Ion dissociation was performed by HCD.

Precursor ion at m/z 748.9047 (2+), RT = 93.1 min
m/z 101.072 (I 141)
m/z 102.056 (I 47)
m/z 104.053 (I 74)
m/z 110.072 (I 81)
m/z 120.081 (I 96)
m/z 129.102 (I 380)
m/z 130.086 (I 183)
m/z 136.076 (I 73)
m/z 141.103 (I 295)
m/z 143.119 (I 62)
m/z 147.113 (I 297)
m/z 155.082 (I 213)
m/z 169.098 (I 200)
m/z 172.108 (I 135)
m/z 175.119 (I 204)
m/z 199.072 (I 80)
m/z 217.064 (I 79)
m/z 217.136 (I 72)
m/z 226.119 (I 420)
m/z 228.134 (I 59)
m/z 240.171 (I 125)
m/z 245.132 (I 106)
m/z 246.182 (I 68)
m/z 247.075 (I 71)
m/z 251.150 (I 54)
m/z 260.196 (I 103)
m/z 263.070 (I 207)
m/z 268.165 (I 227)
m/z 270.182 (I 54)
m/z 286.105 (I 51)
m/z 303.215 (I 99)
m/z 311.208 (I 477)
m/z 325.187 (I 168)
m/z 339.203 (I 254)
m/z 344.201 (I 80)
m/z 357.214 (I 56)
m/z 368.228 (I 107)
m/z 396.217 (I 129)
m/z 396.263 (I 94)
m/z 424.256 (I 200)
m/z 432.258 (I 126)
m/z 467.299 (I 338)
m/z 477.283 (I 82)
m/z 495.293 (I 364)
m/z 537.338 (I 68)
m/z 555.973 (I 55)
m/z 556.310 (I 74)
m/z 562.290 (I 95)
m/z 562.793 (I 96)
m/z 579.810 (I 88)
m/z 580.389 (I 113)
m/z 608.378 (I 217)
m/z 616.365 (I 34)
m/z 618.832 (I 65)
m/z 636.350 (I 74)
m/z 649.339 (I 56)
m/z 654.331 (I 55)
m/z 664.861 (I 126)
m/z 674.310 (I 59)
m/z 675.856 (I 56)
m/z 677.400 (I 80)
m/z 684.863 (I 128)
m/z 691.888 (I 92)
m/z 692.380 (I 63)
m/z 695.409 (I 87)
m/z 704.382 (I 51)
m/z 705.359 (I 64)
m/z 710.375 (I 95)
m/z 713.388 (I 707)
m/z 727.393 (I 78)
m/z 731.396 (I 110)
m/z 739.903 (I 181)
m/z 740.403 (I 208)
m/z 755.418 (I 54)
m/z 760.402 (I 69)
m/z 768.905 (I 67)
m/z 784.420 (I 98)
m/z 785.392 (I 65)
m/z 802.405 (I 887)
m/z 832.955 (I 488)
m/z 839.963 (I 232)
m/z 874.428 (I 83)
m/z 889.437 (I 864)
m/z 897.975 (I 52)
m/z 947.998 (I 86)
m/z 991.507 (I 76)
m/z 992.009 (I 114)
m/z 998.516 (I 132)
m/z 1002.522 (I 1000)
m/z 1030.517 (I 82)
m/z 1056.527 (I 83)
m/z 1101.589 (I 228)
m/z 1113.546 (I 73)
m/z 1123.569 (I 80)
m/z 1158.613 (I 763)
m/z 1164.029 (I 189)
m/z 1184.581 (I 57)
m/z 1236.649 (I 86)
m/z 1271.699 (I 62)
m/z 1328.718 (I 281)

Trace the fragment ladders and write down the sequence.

Precursor at m/z 748.9047 and 2+, hence neutral mass 1495.795 Da.

y ladder (C-terminus first), start = water + proton (19.018):
y1 147.113: +128.095 = K
y2 303.215: +156.102 = R
y3 432.258: +129.043 = E
y? 705.359: +273.101 = possibly C(+57.02) + L/I, or S + W (order not shown)
y? 802.405: +97.046 = P
y? 889.437: +87.032 = S
y? 1002.522: +113.085 = L/I
y? 1101.589: +99.067 = V
y? 1158.613: +57.024 = G
y? 1271.699: +113.086 = L/I
y? 1328.718: +57.019 = G
Spacing between the final y ion and MH+: 168.08 = possibly A + P (order not shown)

b ladder, read from the N-terminal end, beginning with a proton (1.007):
b2 169.098: +168.091 = possibly A + P (order not shown)
b3 226.119: +57.021 = G
b4 339.203: +113.084 = L/I
b? 495.293: +156.090 = possibly R, or G + V (order not shown)
b? 608.378: +113.085 = L/I
b? 695.409: +87.031 = S

From these steps alone: <168.091>GLGVLSP<273.101>ERK. I and L are not distinguished.

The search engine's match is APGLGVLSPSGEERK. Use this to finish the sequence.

Gap 168.091 -> AP (168.090)
Gap 273.101 -> SGE (273.096)
Whole peptide: calculated 1495.799 Da, measured 1495.795.

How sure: 0.99
Annotated peaks:
immonium E: 102.06
y1-H2O: 129.10
y1-NH3: 130.09
a2: 141.10
y1: 147.11
internal-PG: 155.08
b2: 169.10
b3: 226.12
internal-GLG: 228.13
internal-PGL: 268.17
internal-LGV: 270.18
y2: 303.22
a4: 311.21
internal-PGLG: 325.19
b4: 339.20
internal-GVLS: 357.21
internal-PGLGV: 424.26
y3: 432.26
a6: 467.30
b6-H2O: 477.28
b6: 495.29
internal-PGLGVL: 537.34
y11++: 579.81
b7: 608.38
y12++: 636.35
y13++: 664.86
b14++: 675.86
b8-H2O: 677.40
b8: 695.41
y14-H2O++: 704.38
y6: 705.36
y14++: 713.39
precursor-H2O++: 739.90
precursor-H2O++ iso1: 740.40
y7: 802.41
y8: 889.44
y9: 1002.52
y10: 1101.59
y11: 1158.61
y12: 1271.70
y13: 1328.72